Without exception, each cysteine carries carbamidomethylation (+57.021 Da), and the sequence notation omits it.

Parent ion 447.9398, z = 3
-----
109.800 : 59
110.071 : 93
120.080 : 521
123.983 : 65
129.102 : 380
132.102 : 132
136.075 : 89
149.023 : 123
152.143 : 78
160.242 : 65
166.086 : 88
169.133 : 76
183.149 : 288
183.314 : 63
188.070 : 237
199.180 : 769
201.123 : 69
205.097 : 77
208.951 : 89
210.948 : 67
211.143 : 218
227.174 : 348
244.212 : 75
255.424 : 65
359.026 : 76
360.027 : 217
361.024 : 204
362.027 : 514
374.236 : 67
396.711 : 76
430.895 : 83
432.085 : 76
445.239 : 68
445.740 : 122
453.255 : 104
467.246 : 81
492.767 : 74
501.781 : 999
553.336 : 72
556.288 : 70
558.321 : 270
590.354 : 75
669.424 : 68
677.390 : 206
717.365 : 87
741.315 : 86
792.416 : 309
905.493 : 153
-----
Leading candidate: LLLPLDSSKSRL, 99%
Molecular formula: C60H108N16O18
Theoretical neutral mass: 1340.8028 Da
Matched intensity: 49%
Bond coverage: 7 of 11
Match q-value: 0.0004
Fragment annotation:
-----
109.800 : 59 none
110.071 : 93 none
120.080 : 521 none
123.983 : 65 none
129.102 : 380 none
132.102 : 132 y1
136.075 : 89 none
149.023 : 123 none
152.143 : 78 none
160.242 : 65 none
166.086 : 88 none
169.133 : 76 none
183.149 : 288 int. LP-CO
183.314 : 63 none
188.070 : 237 none
199.180 : 769 a2
201.123 : 69 none
205.097 : 77 none
208.951 : 89 none
210.948 : 67 none
211.143 : 218 int. LP
227.174 : 348 b2
244.212 : 75 none
255.424 : 65 none
359.026 : 76 none
360.027 : 217 none
361.024 : 204 none
362.027 : 514 none
374.236 : 67 none
396.711 : 76 y7²⁺
430.895 : 83 none
432.085 : 76 none
445.239 : 68 none
445.740 : 122 none
453.255 : 104 y8²⁺
467.246 : 81 none
492.767 : 74 y9-H2O²⁺
501.781 : 999 y9²⁺
553.336 : 72 none
556.288 : 70 none
558.321 : 270 y10²⁺
590.354 : 75 y5
669.424 : 68 none
677.390 : 206 y6
717.365 : 87 none
741.315 : 86 none
792.416 : 309 y7
905.493 : 153 y8
-----

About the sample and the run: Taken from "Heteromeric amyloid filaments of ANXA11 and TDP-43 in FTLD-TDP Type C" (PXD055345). The material is from Homo sapiens. Experimental condition: material: prefrontal cortex, sarkosyl-insoluble filament extract; clinical group: FTLD-TDP type C; extract: sarkosyl-insoluble, chymotrypsin digest; fraction: 5. Digested with chymotrypsin. Note that the data were acquired on Q Exactive Plus with HCD fragmentation.